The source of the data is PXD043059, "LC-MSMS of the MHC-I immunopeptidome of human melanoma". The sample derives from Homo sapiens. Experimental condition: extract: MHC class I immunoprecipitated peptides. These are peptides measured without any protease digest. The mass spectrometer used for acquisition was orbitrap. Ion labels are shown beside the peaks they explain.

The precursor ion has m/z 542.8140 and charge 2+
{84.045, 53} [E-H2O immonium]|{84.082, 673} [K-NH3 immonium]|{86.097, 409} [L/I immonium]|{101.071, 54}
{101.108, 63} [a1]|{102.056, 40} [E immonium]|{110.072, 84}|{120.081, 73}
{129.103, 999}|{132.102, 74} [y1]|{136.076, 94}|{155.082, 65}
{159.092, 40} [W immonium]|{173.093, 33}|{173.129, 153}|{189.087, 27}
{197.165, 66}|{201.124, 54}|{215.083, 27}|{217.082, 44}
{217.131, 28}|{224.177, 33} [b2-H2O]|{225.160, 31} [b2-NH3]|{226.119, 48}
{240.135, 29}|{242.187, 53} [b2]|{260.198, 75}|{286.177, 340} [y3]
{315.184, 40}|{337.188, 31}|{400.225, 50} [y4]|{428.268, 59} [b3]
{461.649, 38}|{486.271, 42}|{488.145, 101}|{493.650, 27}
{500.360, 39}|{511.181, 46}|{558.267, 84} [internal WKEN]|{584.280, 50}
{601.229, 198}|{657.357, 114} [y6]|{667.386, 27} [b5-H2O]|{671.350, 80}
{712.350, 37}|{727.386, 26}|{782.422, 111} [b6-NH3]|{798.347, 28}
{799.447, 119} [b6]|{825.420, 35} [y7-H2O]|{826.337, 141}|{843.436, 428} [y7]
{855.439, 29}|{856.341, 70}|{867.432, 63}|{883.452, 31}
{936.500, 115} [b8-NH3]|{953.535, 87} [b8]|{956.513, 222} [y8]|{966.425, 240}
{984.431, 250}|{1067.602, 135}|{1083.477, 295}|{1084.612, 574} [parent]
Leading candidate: KLWKENPGL
Confidence in the match: 99%
Close rivals: nothing close
Molecular formula: C51H81N13O13; Calculated monoisotopic mass: 1083.6077 Da; Precursor error: +5.3 ppm; Intensity explained: 49%; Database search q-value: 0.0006; Observed mass: 1083.613 Da; Order not shown by the fragments: K4-E5, P7-G8